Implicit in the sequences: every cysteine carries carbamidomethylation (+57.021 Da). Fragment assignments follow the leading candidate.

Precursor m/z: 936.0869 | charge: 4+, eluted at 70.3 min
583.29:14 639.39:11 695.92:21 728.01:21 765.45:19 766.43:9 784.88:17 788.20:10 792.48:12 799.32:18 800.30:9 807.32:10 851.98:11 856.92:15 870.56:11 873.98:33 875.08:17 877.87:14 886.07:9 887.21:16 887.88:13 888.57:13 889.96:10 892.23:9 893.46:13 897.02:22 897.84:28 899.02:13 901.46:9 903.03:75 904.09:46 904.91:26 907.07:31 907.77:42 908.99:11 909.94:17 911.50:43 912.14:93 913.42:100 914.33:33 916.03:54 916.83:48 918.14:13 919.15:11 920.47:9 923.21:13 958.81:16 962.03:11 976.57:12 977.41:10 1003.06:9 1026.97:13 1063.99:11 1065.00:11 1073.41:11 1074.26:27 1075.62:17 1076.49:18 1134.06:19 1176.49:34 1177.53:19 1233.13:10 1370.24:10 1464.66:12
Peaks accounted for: y6 (788.20); y7 (916.03); y17^2+ (958.81); b14^2+ (799.32); b15^2+ (856.92); b16^2+ (913.42); b17^2+ (962.03); b25^2+ (1370.24); parent-H3PO4^4+ (911.50)
Putative peptide: FSEMMDHM[Oxidation]GGDEDVDLPEVDGADDDSQDS[Phospho]DDEK (prob. 30%); else FSEM[Oxidation]MDHMGGDEDVDLPEVDGADDDSQDS[Phospho]DDEK (prob. 25%); else FSEMM[Oxidation]DHMGGDEDVDLPEVDGADDDSQDS[Phospho]DDEK (prob. 25%); else FSEMMDHM[Oxidation]GGDEDVDLPEVDGADDDS[Phospho]QDSDDEK (prob. 5%)
Positional isomers that this scan does not fully resolve.

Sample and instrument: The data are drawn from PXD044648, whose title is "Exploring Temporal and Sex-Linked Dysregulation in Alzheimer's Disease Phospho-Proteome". The sample was sourced from Mus musculus. Sample conditions: material: hippocampus; time: 9 months of age; extract: TiO2-enriched phosphopeptides. The digestion used trypsin. Instrument: LTQ Orbitrap Elite (fragmentation by CID). The fragment scans are low resolution (about ±0.5 m/z).